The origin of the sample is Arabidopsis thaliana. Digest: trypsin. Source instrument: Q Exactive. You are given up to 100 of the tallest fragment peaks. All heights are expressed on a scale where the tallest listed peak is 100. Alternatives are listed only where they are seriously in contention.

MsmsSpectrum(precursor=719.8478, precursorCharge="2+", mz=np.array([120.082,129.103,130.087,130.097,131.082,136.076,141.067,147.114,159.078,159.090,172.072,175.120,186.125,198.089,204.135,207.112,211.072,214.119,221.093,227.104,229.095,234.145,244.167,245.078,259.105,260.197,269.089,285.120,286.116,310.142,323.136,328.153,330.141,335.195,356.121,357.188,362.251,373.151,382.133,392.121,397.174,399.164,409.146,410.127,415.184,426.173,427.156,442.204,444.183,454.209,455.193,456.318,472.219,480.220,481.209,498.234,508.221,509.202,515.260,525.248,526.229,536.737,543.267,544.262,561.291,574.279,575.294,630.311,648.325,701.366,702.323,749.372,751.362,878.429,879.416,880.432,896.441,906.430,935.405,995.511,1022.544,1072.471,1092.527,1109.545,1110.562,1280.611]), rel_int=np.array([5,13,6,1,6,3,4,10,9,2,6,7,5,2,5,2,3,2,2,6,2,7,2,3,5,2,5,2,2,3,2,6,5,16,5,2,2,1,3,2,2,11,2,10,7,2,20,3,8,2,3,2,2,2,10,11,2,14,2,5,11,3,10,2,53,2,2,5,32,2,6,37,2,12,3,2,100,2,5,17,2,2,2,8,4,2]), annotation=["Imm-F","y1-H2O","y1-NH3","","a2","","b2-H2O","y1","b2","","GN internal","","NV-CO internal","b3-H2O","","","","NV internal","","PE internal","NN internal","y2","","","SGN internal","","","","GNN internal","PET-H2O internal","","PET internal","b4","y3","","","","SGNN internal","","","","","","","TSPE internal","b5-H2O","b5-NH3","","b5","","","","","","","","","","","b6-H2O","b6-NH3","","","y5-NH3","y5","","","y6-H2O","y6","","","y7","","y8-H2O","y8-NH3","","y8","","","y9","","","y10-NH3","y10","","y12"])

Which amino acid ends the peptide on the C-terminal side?
Lysine, K.

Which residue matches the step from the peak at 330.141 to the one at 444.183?
Observed 114.042, residue mass 114.043, matched to asparagine (N).

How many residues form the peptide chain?
14 residues in total.

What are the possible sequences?
ASGNNVFTSPETSK
P(correct): 99%

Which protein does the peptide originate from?
Valine--tRNA ligase, chloroplastic/mitochondrial 2 (EMB2247, F4KE63), residues 58 to 71 (other genes whose proteins hold it: 3).

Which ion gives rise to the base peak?
It is y8 at m/z 896.441: the last 8 residues (FTSPETSK), charge 1+.